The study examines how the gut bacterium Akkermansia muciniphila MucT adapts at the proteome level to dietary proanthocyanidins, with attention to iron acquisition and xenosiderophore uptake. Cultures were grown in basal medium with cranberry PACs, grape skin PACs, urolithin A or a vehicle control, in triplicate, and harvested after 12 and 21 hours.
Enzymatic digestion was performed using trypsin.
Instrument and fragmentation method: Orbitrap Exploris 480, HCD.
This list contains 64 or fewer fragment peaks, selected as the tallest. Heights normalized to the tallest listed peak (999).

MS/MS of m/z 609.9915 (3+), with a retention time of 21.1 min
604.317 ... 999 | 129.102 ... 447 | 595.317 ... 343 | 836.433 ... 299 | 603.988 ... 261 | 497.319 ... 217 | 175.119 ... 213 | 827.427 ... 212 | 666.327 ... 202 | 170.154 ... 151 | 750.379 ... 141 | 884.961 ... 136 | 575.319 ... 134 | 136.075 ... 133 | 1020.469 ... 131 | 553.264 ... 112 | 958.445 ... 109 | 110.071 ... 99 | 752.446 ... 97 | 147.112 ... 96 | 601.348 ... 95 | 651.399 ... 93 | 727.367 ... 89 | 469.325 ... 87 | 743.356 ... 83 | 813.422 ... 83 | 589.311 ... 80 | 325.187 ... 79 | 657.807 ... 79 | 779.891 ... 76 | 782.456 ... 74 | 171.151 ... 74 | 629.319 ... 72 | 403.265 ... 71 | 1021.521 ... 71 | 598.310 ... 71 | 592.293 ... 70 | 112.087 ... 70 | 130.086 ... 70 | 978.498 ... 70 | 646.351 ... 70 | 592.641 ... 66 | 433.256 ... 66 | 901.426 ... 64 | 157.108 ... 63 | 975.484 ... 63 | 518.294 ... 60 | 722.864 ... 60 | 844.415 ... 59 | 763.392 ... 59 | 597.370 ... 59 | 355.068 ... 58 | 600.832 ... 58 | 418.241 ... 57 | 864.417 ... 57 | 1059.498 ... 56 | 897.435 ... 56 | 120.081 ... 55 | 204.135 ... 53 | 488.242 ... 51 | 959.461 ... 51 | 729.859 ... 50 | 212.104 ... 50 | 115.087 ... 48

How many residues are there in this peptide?
Its length is 16 residues.

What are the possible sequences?
RLNIPGTTGGTNWRER
Confidence: high, 99%

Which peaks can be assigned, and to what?
y1 = 175.119, y8 = 975.484, y8++ = 488.242, y12++ = 666.327, y13++ = 722.864, y14++ = 779.891, y15++ = 836.433, b4 = 497.319, b6 = 651.399, b7 = 752.446, b15++ = 827.427, y1-H2O = 157.108, y4-NH3 = 629.319, y5-NH3 = 743.356, y6-NH3 = 844.415, y7-NH3 = 901.426, y8-NH3 = 958.445, y9-NH3 = 1059.498, y12-NH3++ = 657.807, b8-H2O++ = 418.241, a4 = 469.325, precursor-H2O+++ = 603.988, precursor-NH3+++ = 604.317, NIP internal = 325.187, R-NH3 immonium = 112.087